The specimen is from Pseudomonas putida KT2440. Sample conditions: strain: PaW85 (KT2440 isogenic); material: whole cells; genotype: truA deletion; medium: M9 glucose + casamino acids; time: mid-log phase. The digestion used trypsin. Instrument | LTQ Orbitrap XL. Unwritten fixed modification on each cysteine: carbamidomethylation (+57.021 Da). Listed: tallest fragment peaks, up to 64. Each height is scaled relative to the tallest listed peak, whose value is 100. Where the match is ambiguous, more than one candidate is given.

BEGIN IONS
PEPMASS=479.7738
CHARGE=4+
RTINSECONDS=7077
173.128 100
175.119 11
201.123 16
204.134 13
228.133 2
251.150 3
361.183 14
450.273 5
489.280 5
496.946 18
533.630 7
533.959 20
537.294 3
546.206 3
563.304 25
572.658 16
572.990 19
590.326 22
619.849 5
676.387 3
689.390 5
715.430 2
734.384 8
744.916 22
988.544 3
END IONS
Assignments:
y_1: 175.12
y_3: 361.18
y_4: 489.28
y_5: 590.33
y_6: 689.39
y_9: 988.54
y_10^2: 563.30
y_11^2: 619.85
y_12^2: 676.39
y_13^2: 744.92
y_13^3: 496.95
y_15^3: 572.66
b_2: 201.12
a_2: 173.13
int. VQ: 228.13
int. HL: 251.15
y_15^3+i: 572.99
Best match: SIVQHLIHGELVTKGER, secure, 99%
Elemental formula: C84H142N26O25
Theoretical neutral mass: 1915.0639 Da
Precursor mass error: +1.1 ppm
Share of listed intensity explained: 83%
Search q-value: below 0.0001
Protein: methylmalonate-semialdehyde dehydrogenase (CoA acylating) (mmsA-I, Q88Q97)
Neutral mass: 1915.066 Da
Order not shown by the fragments: S1-I2, V3-Q4, G9-L11, G15-E16